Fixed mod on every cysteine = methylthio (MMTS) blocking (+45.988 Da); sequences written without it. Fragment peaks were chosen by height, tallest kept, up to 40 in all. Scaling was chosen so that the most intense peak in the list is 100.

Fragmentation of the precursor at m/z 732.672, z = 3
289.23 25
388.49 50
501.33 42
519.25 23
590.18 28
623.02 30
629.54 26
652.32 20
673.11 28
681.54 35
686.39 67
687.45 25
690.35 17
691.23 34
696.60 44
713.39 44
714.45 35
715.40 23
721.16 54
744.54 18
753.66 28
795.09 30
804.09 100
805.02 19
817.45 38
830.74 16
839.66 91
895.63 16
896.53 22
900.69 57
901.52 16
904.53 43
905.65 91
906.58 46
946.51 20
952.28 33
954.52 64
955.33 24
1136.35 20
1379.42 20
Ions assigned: 289.23: y2, 501.33: y4, 629.54: y5, 686.39: y6, 817.45: y7, 946.51: y8, 623.02: y11²⁺, 696.60: y12²⁺, 753.66: y13²⁺, 804.09: y14²⁺, 839.66: y15²⁺, 519.25: b4, 590.18: b5, 691.23: b6, 952.28: b8, 1136.35: b10, 690.35: b12²⁺, 954.52: b17²⁺, 744.54: y13-H2O²⁺, 681.54: b12-H2O²⁺, 687.45: y6 iso1
Best hit: [Gln->pyro-Glu]-QYDEATNFLANEMGQLVNR (99%)
Calculated monoisotopic mass: 2194.9953 Da
Explained intensity: 55%
Cleavages seen: 12 of 18
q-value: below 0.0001
Neutral mass: 2194.994 Da
Order taken from the database: Q1-E4, L9-A10, L16-V17, N18-R19

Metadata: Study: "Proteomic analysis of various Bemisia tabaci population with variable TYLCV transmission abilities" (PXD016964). The sample was sourced from Bemisia tabaci. Sample details: material: whole adult insects; medium: cotton seedlings. The digestion used trypsin. Instrument for these spectra: LTQ Orbitrap Velos. Low-resolution MS/MS; allow 0.5 m/z on fragment masses.